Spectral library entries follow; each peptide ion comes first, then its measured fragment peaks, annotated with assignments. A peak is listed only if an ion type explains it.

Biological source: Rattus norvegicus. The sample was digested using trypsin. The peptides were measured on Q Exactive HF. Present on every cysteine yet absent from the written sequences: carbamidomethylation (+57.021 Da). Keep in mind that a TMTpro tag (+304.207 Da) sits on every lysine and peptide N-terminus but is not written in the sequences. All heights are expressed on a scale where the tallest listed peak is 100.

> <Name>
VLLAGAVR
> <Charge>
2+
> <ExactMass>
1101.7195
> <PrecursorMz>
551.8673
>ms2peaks
158.092=4 (y1-NH3+)
175.119=23 (y1+)
200.103=1 (AGA internal)
257.161=4 (y2-NH3+)
274.187=2 (y2+)
305.214=4 (intact tag)
376.288=5 (a1+)
385.218=2 (y4-NH3+)
402.246=3 (y4+)
404.283=10 (b1+)
456.256=1 (y5-NH3+)
473.283=3 (y5+)
517.367=10 (b2+)
542.861=2 (precursor-H2O++)
569.341=2 (y6-NH3+)
586.367=4 (y6+)
630.451=11 (b3+)
682.425=2 (y7-NH3+)
699.450=12 (y7+)
701.489=4 (b4+)
758.509=14 (b5+)
801.551=2 (a6+)
829.546=12 (b6+)
1102.726=100 (precursor+)
//
Confidence: 0.99

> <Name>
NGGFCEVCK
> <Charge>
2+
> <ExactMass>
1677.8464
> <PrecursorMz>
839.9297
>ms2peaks
305.214=9 (intact tag)
391.262=3 (a1+)
419.257=14 (b1+)
451.320=14 (y1+)
476.279=5 (b2+)
533.300=7 (b3+)
611.350=26 (y2+)
652.373=6 (a4+)
680.368=10 (b4+)
710.419=14 (y3+)
821.451=2 (y4-H2O+)
830.923=3 (precursor-H2O++)
941.446=7 (a6+)
952.414=2 (b6-NH3+)
969.441=30 (b6+)
999.492=10 (y5+)
1040.514=6 (a7+)
1051.482=2 (b7-NH3+)
1068.510=23 (b7+)
1146.562=4 (y6+)
1200.547=4 (a8+)
1203.580=5 (y7+)
1228.540=10 (b8+)
1260.603=14 (y8+)
1678.851=100 (precursor+)
//
Confidence: 0.99

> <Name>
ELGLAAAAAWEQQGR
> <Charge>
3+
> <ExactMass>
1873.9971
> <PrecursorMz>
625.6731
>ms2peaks
115.087=6 (AA-CO internal)
143.081=8 (AA internal)
158.092=3 (y1-NH3+)
159.092=29 (immonium W)
175.119=6 (y1+)
214.119=5 (AAA internal)
232.140=6 (y2+)
258.124=3 (AW internal)
305.214=5 (intact tag)
343.173=2 (y3-NH3+)
360.199=5 (y3+)
434.257=9 (b1+)
471.231=4 (y4-NH3+)
488.257=17 (y4+)
547.340=6 (b2+)
586.352=3 (b3-H2O+)
599.289=3 (y5-H2O+)
604.363=70 (b3+)
617.300=28 (y5+)
689.451=9 (a4+)
699.438=3 (b4-H2O+)
717.447=100 (b4+)
786.352=6 (y6-NH3+)
788.483=87 (b5+)
803.379=54 (y6+)
857.390=2 (y7-NH3+)
859.520=38 (b6+)
874.416=42 (y7+)
930.558=13 (b7+)
945.453=35 (y8+)
1001.596=6 (b8+)
1016.491=20 (y9+)
1072.631=4 (b9+)
1087.528=9 (y10+)
1158.564=4 (y11+)
//
Confidence: 0.99

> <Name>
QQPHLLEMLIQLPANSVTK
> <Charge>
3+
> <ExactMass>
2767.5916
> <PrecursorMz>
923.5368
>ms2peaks
110.071=7 (immonium H)
283.140=4 (PAN internal)
305.214=6 (intact tag)
370.172=3 (PANS internal)
451.320=24 (y1+)
552.368=25 (y2+)
651.436=8 (y3+)
738.468=9 (y4+)
767.449=10 (a4+)
795.443=29 (b4+)
874.495=23 (y13++)
905.541=15 (y6-H2O+)
908.527=28 (b5+)
1003.578=7 (y7-NH3+)
1020.602=66 (y7+)
1133.687=9 (y8+)
1150.654=100 (b7+)
1253.699=10 (a8+)
1261.746=4 (y9+)
1281.694=97 (b8+)
1366.784=15 (a9+)
1394.779=75 (b9+)
1479.865=4 (a10+)
1507.864=27 (b10+)
1635.921=23 (b11+)
1748.995=9 (b12+)
//
Confidence: 0.99

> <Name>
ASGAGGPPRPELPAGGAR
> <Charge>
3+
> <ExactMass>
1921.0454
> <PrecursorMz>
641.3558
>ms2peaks
112.087=1 (immonium R-NH3)
158.092=2 (y1-NH3+)
175.119=7 (y1+)
343.172=1 (y4-NH3+)
376.251=1 (b1+)
511.262=1 (y6-NH3+)
520.305=1 (b3+)
528.290=5 (y6+)
648.363=1 (b5+)
705.385=8 (b6+)
867.467=16 (y9+)
1103.596=5 (y11-NH3+)
1200.648=6 (y12-NH3+)
1217.674=2 (y12+)
1257.669=2 (y13-NH3+)
1314.690=3 (y14-NH3+)
1331.715=1 (y14+)
1394.770=6 (b12+)
1442.749=1 (y16-NH3+)
1459.773=2 (y16+)
1529.782=2 (y17-NH3+)
1534.865=1 (a14+)
1546.808=5 (y17+)
1562.862=2 (b14+)
1619.883=2 (b15+)
1676.902=5 (b16+)
1922.050=100 (precursor+)
//
Confidence: 0.99